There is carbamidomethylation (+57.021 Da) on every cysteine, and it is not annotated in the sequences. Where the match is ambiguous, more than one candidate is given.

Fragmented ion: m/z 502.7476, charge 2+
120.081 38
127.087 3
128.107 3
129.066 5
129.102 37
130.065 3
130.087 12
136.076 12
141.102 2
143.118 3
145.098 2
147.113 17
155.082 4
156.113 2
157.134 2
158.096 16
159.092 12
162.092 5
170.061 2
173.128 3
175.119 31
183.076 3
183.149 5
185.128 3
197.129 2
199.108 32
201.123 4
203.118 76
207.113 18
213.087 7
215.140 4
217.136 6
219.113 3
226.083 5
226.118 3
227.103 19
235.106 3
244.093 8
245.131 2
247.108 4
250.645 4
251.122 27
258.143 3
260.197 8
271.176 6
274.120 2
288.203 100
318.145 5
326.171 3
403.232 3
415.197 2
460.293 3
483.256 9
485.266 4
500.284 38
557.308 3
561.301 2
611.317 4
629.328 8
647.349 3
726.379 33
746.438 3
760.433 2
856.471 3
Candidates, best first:
* FMPEPDLR: 0.99
Mods: none
Backbone bonds with an ion: 6 of 7
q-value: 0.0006
Source protein: Aspartyl/glutamyl-tRNA(Asn/Gln) amidotransferase subunit B (gatB, P61348)
Protein's organism: Treponema denticola
Observed mass: 1003.481 Da
Order not shown by the fragments: F1-M2
Interpreted peaks: 120.081 (immonium F), 175.119 (y1), 199.108 (int PE-CO), 213.087 (int PD), 227.103 (int PE), 250.645 (y4^2+), 251.122 (a2), 271.176 (y2-NH3), 288.203 (y2), 326.171 (int PDL), 403.232 (y3), 483.256 (y4-NH3), 500.284 (y4), 611.317 (y5-H2O), 629.328 (y5), 726.379 (y6)

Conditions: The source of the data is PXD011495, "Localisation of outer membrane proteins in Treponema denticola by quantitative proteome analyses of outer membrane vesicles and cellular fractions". Taxon: Treponema denticola ATCC 35405. Sample conditions: strain: ATCC 35405. Proteolytic enzyme: trypsin. MS/MS on Q Exactive, fragmentation by HCD.